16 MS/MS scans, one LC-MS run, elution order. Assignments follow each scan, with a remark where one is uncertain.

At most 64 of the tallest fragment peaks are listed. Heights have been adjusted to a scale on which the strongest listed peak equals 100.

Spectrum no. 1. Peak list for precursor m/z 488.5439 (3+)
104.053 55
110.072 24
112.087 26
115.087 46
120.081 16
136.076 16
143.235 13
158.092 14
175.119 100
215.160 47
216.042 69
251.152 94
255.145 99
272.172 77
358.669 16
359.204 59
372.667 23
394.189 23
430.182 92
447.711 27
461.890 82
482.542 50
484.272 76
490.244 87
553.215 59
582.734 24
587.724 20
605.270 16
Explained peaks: 175.119 = y1, 272.172 = y2, 359.204 = y3, 490.244 = y4, 605.270 = y5, 251.152 = b2^2+, 372.667 = b3^2+, 430.182 = b4^2+, 553.215 = b6^2+, 158.092 = y1-17, 255.145 = y2-17, 484.272 = b2-17, 587.724 = b7-18^2+, 482.542 = precursor-18^3+, 104.053 = imm(M), 112.087 = imm(R-17), 136.076 = imm(Y), 216.042 = imm(Y(ph))
Candidates, best first:
1. (tmt)-RDY(ph)DDMSPR [0.99]
Modified residues: a TMT 6/10/11-plex tag on the N-terminus and phosphorylation on Y3
Monoisotopic mass: 1462.6115 Da
Precursor error: -1.1 ppm
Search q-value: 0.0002
Protein: Heterogeneous nuclear ribonucleoprotein K (HNRNPK, P61978)
Organism: Homo sapiens
Order not shown by the fragments: R1-D2

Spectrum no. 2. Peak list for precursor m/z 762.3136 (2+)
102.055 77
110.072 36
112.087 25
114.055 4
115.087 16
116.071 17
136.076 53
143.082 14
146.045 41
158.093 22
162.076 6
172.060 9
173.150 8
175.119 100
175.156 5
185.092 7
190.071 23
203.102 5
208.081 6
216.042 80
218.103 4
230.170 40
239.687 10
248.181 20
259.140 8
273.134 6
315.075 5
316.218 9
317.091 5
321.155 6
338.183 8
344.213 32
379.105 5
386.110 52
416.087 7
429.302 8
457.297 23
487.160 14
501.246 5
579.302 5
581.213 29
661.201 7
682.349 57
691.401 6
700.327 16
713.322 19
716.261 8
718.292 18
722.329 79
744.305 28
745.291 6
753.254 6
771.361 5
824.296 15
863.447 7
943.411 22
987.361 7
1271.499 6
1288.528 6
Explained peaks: 175.119 = y1, 338.183 = y2, 581.213 = y3, 753.254 = y5, 824.296 = y6, 344.213 = b1, 457.297 = b2, 700.327 = b3, 771.361 = b4, 943.411 = b6, 158.093 = y1-17, 321.155 = y2-17, 316.218 = a1, 429.302 = a2, 713.322 = precursor-98^2+, 416.087 = int(GDY(ph)), 112.087 = imm(R-17), 136.076 = imm(Y), 216.042 = imm(Y(ph)), 230.170 = intact tag
Candidates, best first:
1. (tmt)-NLY(ph)AGDY(ph)YR [0.98]
Modified residues: a TMT 6/10/11-plex tag on the N-terminus, phosphorylation on Y3 and phosphorylation on Y7
Monoisotopic mass: 1522.6098 Da
Precursor error: +1.9 ppm
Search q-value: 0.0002
Protein: Epithelial discoidin domain-containing receptor 1 (DDR1, Q08345)
Organism: Homo sapiens
Order not shown by the fragments: G5-D6

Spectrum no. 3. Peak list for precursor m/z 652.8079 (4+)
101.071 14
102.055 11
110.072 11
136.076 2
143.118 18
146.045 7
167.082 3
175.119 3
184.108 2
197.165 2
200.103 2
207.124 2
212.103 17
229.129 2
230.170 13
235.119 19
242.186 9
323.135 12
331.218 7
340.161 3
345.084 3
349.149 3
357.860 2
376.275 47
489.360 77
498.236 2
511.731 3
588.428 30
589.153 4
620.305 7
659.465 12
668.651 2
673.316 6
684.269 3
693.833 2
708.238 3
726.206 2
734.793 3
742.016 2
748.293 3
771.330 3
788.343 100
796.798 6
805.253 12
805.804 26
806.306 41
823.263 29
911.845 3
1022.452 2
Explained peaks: 376.275 = y1, 489.360 = y2, 588.428 = y3, 659.465 = y4, 331.218 = b1, 673.316 = b3, 788.343 = b4, 1022.452 = b6, 511.731 = b6^2+, 748.293 = b9^2+, 805.804 = b10^2+, 796.798 = b10-18^2+, 184.108 = int(PN-28), 200.103 = int(QA), 207.124 = int(PH-28), 212.103 = int(PN), 235.119 = int(PH), 340.161 = int(PNQ), 345.084 = int(TY(ph)), 589.153 = int(TY(ph)ED), 708.238 = int(PHTY(ph)E), 823.263 = int(PHTY(ph)ED), 101.071 = imm(Q), 102.055 = imm(E), 110.072 = imm(H), 136.076 = imm(Y), 230.170 = intact tag, 806.306 = b10^2+ isotope
Candidates, best first:
1. (tmt)-TY(ph)VDPHTY(ph)EDPNQAVLK(tmt) [0.90]
2. (tmt)-TY(ph)VDPHT(ph)YEDPNQAVLK(tmt) [0.10]
Same sequence; the site is what is uncertain.
Modified residues: a TMT 6/10/11-plex tag on the N-terminus, phosphorylation on Y2, phosphorylation on Y8 and a TMT 6/10/11-plex tag on K17
Monoisotopic mass: 2607.2065 Da
Precursor error: -1.5 ppm
Protein: Ephrin type-A receptor 2 (EPHA2, P29317)
Organism: Homo sapiens
Order not shown by the fragments: Y2-V3, P5-H6, T7-E9, P11-Q13

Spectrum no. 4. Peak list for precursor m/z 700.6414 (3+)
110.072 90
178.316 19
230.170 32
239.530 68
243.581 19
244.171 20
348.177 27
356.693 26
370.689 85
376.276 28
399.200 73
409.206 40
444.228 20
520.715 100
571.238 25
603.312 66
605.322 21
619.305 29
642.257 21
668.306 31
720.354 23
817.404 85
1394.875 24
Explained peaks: 376.276 = y1, 619.305 = y2, 720.354 = y3, 817.404 = y4, 409.206 = y4^2+, 603.312 = b3, 370.689 = b4^2+, 399.200 = b5^2+, 520.715 = b6^2+, 642.257 = b8^2+, 110.072 = imm(H), 230.170 = intact tag
Candidates, best first:
1. (tmt)-MQNHGY(ph)ENPTY(ph)K(tmt) [0.99]
Modified residues: a TMT 6/10/11-plex tag on the N-terminus, phosphorylation on Y6, phosphorylation on Y11 and a TMT 6/10/11-plex tag on K12
Monoisotopic mass: 2098.8990 Da
Precursor error: +1.6 ppm
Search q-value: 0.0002
Protein: Amyloid beta precursor like protein 2 (APLP2, Q06481)
Organism: Homo sapiens
Order not shown by the fragments: M1-N3, E7-N8

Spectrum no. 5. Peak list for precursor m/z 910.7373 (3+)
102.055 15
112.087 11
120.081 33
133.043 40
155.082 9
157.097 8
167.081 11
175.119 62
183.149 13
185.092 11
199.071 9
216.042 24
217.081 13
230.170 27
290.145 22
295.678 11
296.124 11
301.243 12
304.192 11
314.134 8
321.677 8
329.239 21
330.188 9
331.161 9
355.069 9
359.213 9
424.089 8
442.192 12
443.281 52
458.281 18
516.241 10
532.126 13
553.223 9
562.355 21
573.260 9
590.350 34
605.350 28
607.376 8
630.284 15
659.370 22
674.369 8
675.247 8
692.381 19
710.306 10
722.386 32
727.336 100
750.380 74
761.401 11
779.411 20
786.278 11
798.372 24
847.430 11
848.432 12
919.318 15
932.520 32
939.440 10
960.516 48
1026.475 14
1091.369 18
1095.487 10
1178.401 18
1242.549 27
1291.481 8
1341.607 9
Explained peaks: 175.119 = y1, 290.145 = y2, 516.241 = y4, 573.260 = y5, 630.284 = y6, 727.336 = y7, 798.372 = y8, 329.239 = b1, 443.281 = b2, 590.350 = b3, 750.380 = b4, 847.430 = b5, 960.516 = b6, 710.306 = y7-17, 301.243 = a1, 562.355 = a3, 722.386 = a4, 932.520 = a6, 155.082 = int(PG), 157.097 = int(PS-28), 167.081 = int(PS-18), 185.092 = int(PS), 199.071 = int(SE-18), 217.081 = int(SE), 296.124 = int(PSE-18), 314.134 = int(PSE), 442.192 = int(PSEQ), 532.126 = int(QC(cam)Y(ph)), 553.223 = int(PGGPED), 102.055 = imm(E), 112.087 = imm(R-17), 120.081 = imm(F), 133.043 = imm(C(cam)), 216.042 = imm(Y(ph)), 230.170 = intact tag
Candidates, best first:
1. (tmt)-VNFC(cam)PLPSEQC(cam)Y(ph)QAPGGPEDR [0.75]
2. (tmt)-VNFC(cam)PLPS(ph)EQC(cam)YQAPGGPEDR [0.20]
Same sequence; the site is what is uncertain.
Protein: Thyroid receptor-interacting protein 6 (TRIP6, Q15654)
Organism: Homo sapiens

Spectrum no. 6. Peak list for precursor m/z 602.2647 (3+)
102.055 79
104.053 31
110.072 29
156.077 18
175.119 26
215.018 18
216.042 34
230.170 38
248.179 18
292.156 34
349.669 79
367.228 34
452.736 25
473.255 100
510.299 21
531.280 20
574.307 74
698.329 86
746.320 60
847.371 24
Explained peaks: 175.119 = y1, 746.320 = y6, 847.371 = y7, 367.228 = b1, 292.156 = b3^2+, 698.329 = b4, 349.669 = b4^2+, 102.055 = imm(E), 104.053 = imm(M), 110.072 = imm(H), 216.042 = imm(Y(ph)), 230.170 = intact tag
Candidates, best first:
1. (tmt)-HTDDEMTGY(ph)VATR [0.98]
Modified residues: a TMT 6/10/11-plex tag on the N-terminus and phosphorylation on Y9
Monoisotopic mass: 1803.7702 Da
Precursor error: +1.2 ppm
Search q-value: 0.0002
Protein: Mitogen-activated protein kinase 14 (MAPK14, Q16539)
Organism: Homo sapiens
Order not shown by the fragments: T2-D3, E5-M6, G8-T12

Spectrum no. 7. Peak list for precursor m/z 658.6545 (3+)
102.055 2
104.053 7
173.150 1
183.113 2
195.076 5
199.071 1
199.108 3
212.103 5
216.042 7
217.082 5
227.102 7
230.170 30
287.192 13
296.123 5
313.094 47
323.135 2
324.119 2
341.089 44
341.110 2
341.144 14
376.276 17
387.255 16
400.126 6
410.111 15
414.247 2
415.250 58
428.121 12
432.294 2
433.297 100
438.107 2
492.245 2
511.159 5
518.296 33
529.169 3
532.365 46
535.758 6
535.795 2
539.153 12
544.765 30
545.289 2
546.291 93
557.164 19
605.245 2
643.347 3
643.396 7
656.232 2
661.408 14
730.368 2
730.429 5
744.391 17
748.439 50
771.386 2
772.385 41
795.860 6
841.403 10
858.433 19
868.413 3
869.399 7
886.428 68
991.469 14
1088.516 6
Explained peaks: 376.276 = y1, 433.297 = y2, 532.365 = y3, 661.408 = y4, 748.439 = y5, 991.469 = y6, 1088.516 = y7, 544.765 = y7^2+, 287.192 = b1, 415.250 = b2, 546.291 = b3, 643.347 = b4, 772.385 = b5, 886.428 = b6, 643.396 = y4-18, 730.429 = y5-18, 535.758 = y7-18^2+, 868.413 = b6-18, 869.399 = b6-17, 387.255 = a2, 518.296 = a3, 744.391 = a5, 858.433 = a6, 199.071 = int(SE-18), 199.108 = int(PE-28), 212.103 = int(NP), 217.082 = int(SE), 227.102 = int(PE), 313.094 = int(PY(ph)-28), 323.135 = int(PEN-18), 341.089 = int(PY(ph)), 341.144 = int(PEN), 410.111 = int(PY(ph)S-18), 428.121 = int(PY(ph)S), 557.164 = int(PY(ph)SE), 656.232 = int(PY(ph)SEV), 102.055 = imm(E), 104.053 = imm(M), 216.042 = imm(Y(ph)), 230.170 = intact tag
Candidates, best first:
1. (tmt)-GQMPENPY(ph)SEVGK(tmt) [0.99]
Modified residues: a TMT 6/10/11-plex tag on the N-terminus, phosphorylation on Y8 and a TMT 6/10/11-plex tag on K13
Monoisotopic mass: 1972.9371 Da
Precursor error: +2.3 ppm
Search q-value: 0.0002
Protein: SH3 and multiple ankyrin repeat domains protein 2 (SHANK2, Q9UPX8)
Organism: Homo sapiens
Order not shown by the fragments: none

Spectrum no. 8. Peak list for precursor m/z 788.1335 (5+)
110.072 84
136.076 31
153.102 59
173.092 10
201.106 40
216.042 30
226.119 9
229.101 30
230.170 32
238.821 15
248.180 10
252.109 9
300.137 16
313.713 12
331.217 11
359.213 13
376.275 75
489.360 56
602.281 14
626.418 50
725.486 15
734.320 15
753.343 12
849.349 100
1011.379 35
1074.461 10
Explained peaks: 376.275 = y1, 489.360 = y2, 626.418 = y3, 313.713 = y3^2+, 725.486 = y4, 359.213 = b1, 734.320 = b4, 849.349 = b5, 1074.461 = b8, 331.217 = a1, 201.106 = int(PM-28), 226.119 = int(PAG), 229.101 = int(PM), 252.109 = int(HN), 300.137 = int(PMA), 110.072 = imm(H), 136.076 = imm(Y), 216.042 = imm(Y(ph)), 230.170 = intact tag
Candidates, best first:
1. (tmt)-EMEDDPAGHHNEY(ph)EGIPMAEEY(ph)DYVHLK(tmt) [0.55]
2. (tmt)-EMEDDPAGHHNEY(ph)EGIPMAEEYDY(ph)VHLK(tmt) [0.20]
3. (tmt)-EMEDDPAGHHNEYEGIPMAEEY(ph)DY(ph)VHLK(tmt) [0.15]
Same sequence; the site is what is uncertain.
Protein: Embryonal Fyn-associated substrate (EFS, O43281)
Organism: Homo sapiens

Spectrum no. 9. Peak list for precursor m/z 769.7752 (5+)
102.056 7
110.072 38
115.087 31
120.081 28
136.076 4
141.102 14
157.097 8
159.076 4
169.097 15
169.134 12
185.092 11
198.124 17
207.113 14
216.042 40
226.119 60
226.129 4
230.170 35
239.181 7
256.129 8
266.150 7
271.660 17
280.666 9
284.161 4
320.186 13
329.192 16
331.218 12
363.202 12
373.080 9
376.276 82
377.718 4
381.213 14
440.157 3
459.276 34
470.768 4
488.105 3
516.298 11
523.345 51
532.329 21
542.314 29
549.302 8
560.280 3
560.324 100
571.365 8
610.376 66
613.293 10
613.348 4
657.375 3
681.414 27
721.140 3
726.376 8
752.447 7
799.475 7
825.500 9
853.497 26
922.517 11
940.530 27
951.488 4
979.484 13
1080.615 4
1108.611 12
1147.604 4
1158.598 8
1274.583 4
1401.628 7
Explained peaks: 376.276 = y1, 523.345 = y2, 610.376 = y3, 681.414 = y4, 752.447 = y5, 331.218 = b1, 459.276 = b2, 560.324 = b3, 657.375 = b4, 853.497 = b6, 940.530 = b7, 1108.611 = b9, 979.484 = y7-17, 542.314 = b3-18, 922.517 = b7-18, 532.329 = a3, 825.500 = a6, 141.102 = int(PA-28), 157.097 = int(SP-28), 159.076 = int(AS), 169.097 = int(PA), 185.092 = int(SP), 198.124 = int(PQ-28), 226.119 = int(PQ), 256.129 = int(SPA), 266.150 = int(PAP), 284.161 = int(PVS), 373.080 = int(Y(ph)E), 381.213 = int(PPVS), 440.157 = int(PVY(ph)), 488.105 = int(Y(ph)ED), 549.302 = int(PPVSPA), 613.293 = int(PTEER), 726.376 = int(PTEERL), 102.056 = imm(E), 120.081 = imm(F), 136.076 = imm(Y), 216.042 = imm(Y(ph)), 230.170 = intact tag
Candidates, best first:
1. (tmt)-TQTPPVSPAPQPTEERLPSS(ph)PVY(ph)EDAASFK(tmt) [0.60]
2. (tmt)-TQTPPVSPAPQPTEERLPS(ph)SPVY(ph)EDAASFK(tmt) [0.15]
3. (tmt)-TQTPPVSPAPQPT(ph)EERLPSSPVY(ph)EDAASFK(tmt) [0.05]
4. other [0.20]
Same sequence; the site is what is uncertain.
Protein: Src substrate cortactin (CTTN, Q14247)
Organism: Homo sapiens

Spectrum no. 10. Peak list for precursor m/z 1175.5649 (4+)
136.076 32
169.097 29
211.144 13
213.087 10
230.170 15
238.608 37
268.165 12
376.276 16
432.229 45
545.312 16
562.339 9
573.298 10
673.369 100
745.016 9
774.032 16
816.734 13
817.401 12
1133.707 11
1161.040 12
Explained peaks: 376.276 = y1, 432.229 = b2, 545.312 = b3, 673.369 = b4, 169.097 = int(AP), 211.144 = int(PL), 213.087 = int(DP), 268.165 = int(PAV), 136.076 = imm(Y), 230.170 = intact tag
Candidates, best first:
1. (tmt)-SDLQPPNY(ph)YEVMEFDPLAPAVTTEAIYEEIDAHQHK(tmt) [0.20]
2. (tmt)-SDLQPPNYY(ph)EVMEFDPLAPAVTTEAIYEEIDAHQHK(tmt) [0.20]
3. (tmt)-SDLQPPNYYEVMEFDPLAPAVTTEAIY(ph)EEIDAHQHK(tmt) [0.10]
4. other [0.50]
Same sequence; the site is what is uncertain.

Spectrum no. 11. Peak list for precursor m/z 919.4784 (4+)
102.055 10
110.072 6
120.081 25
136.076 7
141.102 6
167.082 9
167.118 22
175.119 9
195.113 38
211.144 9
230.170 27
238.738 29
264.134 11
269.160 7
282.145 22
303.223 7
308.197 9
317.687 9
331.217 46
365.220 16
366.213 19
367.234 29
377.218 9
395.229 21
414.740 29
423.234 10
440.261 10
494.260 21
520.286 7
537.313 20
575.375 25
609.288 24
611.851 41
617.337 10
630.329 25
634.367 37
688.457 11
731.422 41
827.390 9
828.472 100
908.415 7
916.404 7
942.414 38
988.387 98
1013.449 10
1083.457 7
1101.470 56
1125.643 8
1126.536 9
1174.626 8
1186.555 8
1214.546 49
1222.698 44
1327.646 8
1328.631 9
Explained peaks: 175.119 = y1, 440.261 = y4, 537.313 = y5, 269.160 = y5^2+, 634.367 = y6, 317.687 = y6^2+, 731.422 = y7, 366.213 = y7^2+, 828.472 = y8, 414.740 = y8^2+, 1125.643 = y11, 1222.698 = y12, 611.851 = y12^2+, 1174.626 = y23^2+, 331.217 = b1, 630.329 = b4, 988.387 = b6, 1101.470 = b7, 1214.546 = b8, 1327.646 = b9, 423.234 = y4-17, 520.286 = y5-17, 617.337 = y6-17, 1083.457 = b7-18, 303.223 = a1, 1186.555 = a8, 167.118 = int(PP-28), 195.113 = int(PP), 211.144 = int(IP), 264.134 = int(PPS-18), 282.145 = int(PPS), 308.197 = int(IPP), 365.220 = int(PPLG), 395.229 = int(LPPS), 494.260 = int(PPLGE), 609.288 = int(PPLGED), 102.055 = imm(E), 120.081 = imm(F), 136.076 = imm(Y), 230.170 = intact tag
Candidates, best first:
1. (tmt)-TPSDY(ph)DLLIPPLGEDAFDALPPSLPPPPPPAR [0.90]
Modified residues: a TMT 6/10/11-plex tag on the N-terminus and phosphorylation on Y5
Monoisotopic mass: 3673.8524 Da
Precursor error: +8.7 ppm
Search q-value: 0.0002
Protein: E3 ubiquitin-protein ligase CBL-B (CBLB, Q13191)
Organism: Homo sapiens
Order not shown by the fragments: P2-D4, Y5-D6, P10-L20, P22-L24, P29-A31

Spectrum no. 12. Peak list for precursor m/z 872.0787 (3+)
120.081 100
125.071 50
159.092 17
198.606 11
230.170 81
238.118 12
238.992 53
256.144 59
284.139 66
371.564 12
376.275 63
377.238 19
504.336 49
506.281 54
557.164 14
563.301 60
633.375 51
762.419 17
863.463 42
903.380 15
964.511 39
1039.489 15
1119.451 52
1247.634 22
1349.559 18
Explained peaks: 376.275 = y1, 504.336 = y2, 633.375 = y3, 762.419 = y4, 863.463 = y5, 964.511 = y6, 1247.634 = y8, 377.238 = b1, 506.281 = b2, 563.301 = b3, 903.380 = b5, 1119.451 = b7, 1349.559 = b9-18, 256.144 = int(PW-28), 284.139 = int(PW), 557.164 = int(PY(ph)TD), 120.081 = imm(F), 159.092 = imm(W), 230.170 = intact tag
Candidates, best first:
1. (tmt)-FEGPY(ph)TDFTPWTTEEQK(tmt) [0.98]
Modified residues: a TMT 6/10/11-plex tag on the N-terminus, phosphorylation on Y5 and a TMT 6/10/11-plex tag on K17
Monoisotopic mass: 2613.2082 Da
Precursor error: +2.3 ppm
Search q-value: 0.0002
Protein: DnaJ homolog subfamily C member 2 (DNAJC2, Q99543)
Organism: Homo sapiens
Order not shown by the fragments: P4-Y5, T6-D7, F8-T9, P10-W11

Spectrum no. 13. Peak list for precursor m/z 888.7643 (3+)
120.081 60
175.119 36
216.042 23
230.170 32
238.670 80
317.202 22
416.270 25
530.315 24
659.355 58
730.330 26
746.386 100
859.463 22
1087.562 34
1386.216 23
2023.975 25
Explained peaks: 175.119 = y1, 730.330 = y5, 317.202 = b1, 416.270 = b2, 530.315 = b3, 659.355 = b4, 746.386 = b5, 859.463 = b6, 1087.562 = b8, 120.081 = imm(F), 216.042 = imm(Y(ph)), 230.170 = intact tag
Candidates, best first:
1. (tmt)-SVNESLNNLFITEEDY(ph)QALR [0.90]
Modified residues: a TMT 6/10/11-plex tag on the N-terminus and phosphorylation on Y16
Monoisotopic mass: 2663.2683 Da
Precursor error: +1.0 ppm
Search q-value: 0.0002
Protein: Clathrin heavy chain 1 (CLTC, Q00610)
Organism: Homo sapiens
Order not shown by the fragments: L9-D15, Y16-L19

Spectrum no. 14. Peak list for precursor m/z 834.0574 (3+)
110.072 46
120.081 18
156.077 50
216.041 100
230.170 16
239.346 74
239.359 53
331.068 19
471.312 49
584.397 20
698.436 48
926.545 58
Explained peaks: 156.077 = y1, 471.312 = b2, 584.397 = b3, 698.436 = b5, 926.545 = b7, 110.072 = imm(H), 120.081 = imm(F), 216.041 = imm(Y(ph)), 230.170 = intact tag
Candidates, best first:
1. (tmt)-LQLGGLDY(ph)LDPAC(cam)FTHSFH [0.65]
2. (tmt)-LQLGGLDYLDPAC(cam)FT(ph)HSFH [0.15]
3. (tmt)-LQLGGLDYLDPAC(cam)FTHS(ph)FH [0.10]
Same sequence; the site is what is uncertain.
Protein: Prolactin receptor (PRLR, P16471)
Organism: Homo sapiens

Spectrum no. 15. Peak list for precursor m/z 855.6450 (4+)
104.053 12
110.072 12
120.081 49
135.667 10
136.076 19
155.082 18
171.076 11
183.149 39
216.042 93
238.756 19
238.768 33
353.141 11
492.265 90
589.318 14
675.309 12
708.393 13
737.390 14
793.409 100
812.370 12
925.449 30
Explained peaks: 492.265 = b2, 589.318 = b3, 793.409 = b5, 155.082 = int(GP), 104.053 = imm(M), 110.072 = imm(H), 120.081 = imm(F), 136.076 = imm(Y), 216.042 = imm(Y(ph))
Candidates, best first:
1. (tmt)-FDPFGPIGTSPPGPNPDHLPPPGYDDMY(ph)L [0.25]
2. (tmt)-FDPFGPIGTSPPGPNPDHLPPPGY(ph)DDMYL [0.20]
3. (tmt)-FDPFGPIGTS(ph)PPGPNPDHLPPPGYDDMYL [0.10]
4. other [0.45]
Same sequence; the site is what is uncertain.

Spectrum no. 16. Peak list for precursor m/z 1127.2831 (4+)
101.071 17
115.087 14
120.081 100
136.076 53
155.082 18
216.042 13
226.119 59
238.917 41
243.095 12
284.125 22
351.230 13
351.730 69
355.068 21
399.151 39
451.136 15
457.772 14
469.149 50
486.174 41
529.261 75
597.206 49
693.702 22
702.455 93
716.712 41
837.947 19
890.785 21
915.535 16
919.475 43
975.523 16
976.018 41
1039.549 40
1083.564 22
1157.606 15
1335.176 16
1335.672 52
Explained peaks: 529.261 = y5, 702.455 = b2, 351.730 = b2^2+, 457.772 = b4^2+, 975.523 = b12^2+, 1039.549 = b13^2+, 1335.176 = b18^2+, 284.125 = int(PGE), 469.149 = int(PQY(ph)), 597.206 = int(PQY(ph)Q), 101.071 = imm(Q), 120.081 = imm(F), 136.076 = imm(Y), 216.042 = imm(Y(ph))
Candidates, best first:
1. (tmt)-K(tmt)DPDERPTFEYIQSFLEDYFTATEPQY(ph)QPGENL [0.30]
2. (tmt)-K(tmt)DPDERPTFEYIQSFLEDY(ph)FTATEPQYQPGENL [0.25]
3. other [0.45]
Same sequence; the site is what is uncertain.

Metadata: Taxon: Homo sapiens. Tryptic digestion, phosphotyrosine immunoprecipitation followed by IMAC enrichment; label-free LC-MS/MS on a Q Exactive. Conditions of this sample: material: epithelial cells; health: HER2-positive breast cancer; extract: phosphotyrosine immunoprecipitation and IMAC phosphopeptide enrichment. Digestion: trypsin. Instrument = Q Exactive; fragmentation = HCD.